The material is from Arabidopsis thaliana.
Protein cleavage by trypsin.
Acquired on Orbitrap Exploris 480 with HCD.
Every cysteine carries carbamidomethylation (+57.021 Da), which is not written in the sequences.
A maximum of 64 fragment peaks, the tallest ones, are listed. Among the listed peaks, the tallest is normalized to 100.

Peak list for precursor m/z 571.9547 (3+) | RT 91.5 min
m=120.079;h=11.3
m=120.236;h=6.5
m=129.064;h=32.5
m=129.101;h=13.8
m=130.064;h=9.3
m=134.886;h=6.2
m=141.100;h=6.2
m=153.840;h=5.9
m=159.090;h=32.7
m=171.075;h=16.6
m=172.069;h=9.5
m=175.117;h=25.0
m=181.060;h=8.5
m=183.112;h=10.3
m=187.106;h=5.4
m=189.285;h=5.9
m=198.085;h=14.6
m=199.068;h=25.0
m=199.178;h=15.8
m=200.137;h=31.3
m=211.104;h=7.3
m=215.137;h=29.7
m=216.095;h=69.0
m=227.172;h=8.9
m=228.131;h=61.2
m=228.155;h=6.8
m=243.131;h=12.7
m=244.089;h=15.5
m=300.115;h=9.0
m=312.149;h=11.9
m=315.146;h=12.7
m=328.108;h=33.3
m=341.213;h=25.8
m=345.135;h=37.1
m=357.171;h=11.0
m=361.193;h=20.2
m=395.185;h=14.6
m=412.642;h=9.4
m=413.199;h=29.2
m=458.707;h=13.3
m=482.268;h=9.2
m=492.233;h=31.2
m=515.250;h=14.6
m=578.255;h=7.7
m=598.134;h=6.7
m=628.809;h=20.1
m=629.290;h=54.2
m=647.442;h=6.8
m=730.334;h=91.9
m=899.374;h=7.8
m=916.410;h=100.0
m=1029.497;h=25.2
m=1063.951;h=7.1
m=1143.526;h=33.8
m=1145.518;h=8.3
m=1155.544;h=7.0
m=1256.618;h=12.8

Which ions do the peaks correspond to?
175.117: y1
361.193: y2
492.233: y3
629.290: y4
315.146: y4++
730.334: y5
916.410: y6
458.707: y6++
1029.497: y7
515.250: y7++
1143.526: y8
1256.618: y9
628.809: y9++
216.095: b2
345.135: b3
198.085: b2-H2O
199.068: b2-NH3
328.108: b3-NH3
199.178: LL-CO internal
200.137: LN-CO internal
215.137: EL-CO internal
227.172: LL internal
228.131: LN internal
243.131: EL internal
244.089: NE internal
341.213: LLN internal
357.171: NEL internal
159.090: immonium W

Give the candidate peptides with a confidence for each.
1. TNELLNLWTHMWR | 99%

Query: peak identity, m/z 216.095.
For m/z 216.095, the assignment is b2: the first 2 residues (TN), charge 1+.

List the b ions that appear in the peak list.
b2 and b3.

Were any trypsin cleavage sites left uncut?
No, none.